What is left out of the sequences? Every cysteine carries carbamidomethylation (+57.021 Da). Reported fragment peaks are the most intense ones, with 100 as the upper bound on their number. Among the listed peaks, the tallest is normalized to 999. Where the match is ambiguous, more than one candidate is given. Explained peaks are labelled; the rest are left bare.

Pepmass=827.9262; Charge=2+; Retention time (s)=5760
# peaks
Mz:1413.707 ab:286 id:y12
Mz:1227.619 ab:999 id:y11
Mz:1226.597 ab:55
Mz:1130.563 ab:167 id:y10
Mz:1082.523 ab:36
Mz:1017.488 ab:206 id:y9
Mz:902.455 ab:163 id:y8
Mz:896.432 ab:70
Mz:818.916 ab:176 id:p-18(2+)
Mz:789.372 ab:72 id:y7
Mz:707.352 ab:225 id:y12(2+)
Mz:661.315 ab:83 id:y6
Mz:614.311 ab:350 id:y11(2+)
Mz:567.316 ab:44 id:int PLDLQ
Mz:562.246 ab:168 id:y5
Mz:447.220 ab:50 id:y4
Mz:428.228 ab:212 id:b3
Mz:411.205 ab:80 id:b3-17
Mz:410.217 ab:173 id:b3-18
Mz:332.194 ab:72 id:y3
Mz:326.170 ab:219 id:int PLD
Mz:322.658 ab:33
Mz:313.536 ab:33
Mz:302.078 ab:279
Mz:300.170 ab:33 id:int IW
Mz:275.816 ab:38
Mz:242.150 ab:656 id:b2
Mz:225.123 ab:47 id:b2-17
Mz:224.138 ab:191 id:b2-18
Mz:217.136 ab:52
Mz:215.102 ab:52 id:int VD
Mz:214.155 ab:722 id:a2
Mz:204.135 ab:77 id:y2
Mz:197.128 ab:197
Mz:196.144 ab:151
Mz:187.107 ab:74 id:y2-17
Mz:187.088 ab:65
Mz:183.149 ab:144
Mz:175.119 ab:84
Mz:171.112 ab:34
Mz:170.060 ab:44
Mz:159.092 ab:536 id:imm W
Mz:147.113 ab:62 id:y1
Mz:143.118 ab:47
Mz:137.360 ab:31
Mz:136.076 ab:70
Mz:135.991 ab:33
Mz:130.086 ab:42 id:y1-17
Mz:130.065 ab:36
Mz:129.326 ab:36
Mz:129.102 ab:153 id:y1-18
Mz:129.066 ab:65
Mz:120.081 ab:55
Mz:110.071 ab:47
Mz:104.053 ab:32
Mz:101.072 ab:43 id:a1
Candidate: QIWPLDLQVDDQGK
Confidence: high, 99%
PTMs: none | Precursor error: +1.0 ppm | Explained intensity: 78% | Backbone bonds with an ion: 12 of 13 | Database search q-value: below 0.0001 | Stretches of unproven order: Q1-I2

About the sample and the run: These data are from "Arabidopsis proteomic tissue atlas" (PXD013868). The origin of the sample is Arabidopsis thaliana. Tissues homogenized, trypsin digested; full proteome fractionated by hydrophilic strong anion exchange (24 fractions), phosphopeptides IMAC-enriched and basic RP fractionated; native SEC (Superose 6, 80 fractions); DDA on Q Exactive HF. Recorded for this sample: strain: Columbia-0; genotype: wild type. Peptides were produced with trypsin as the protease. Fragmentation by HCD; spectra measured on Q Exactive HF.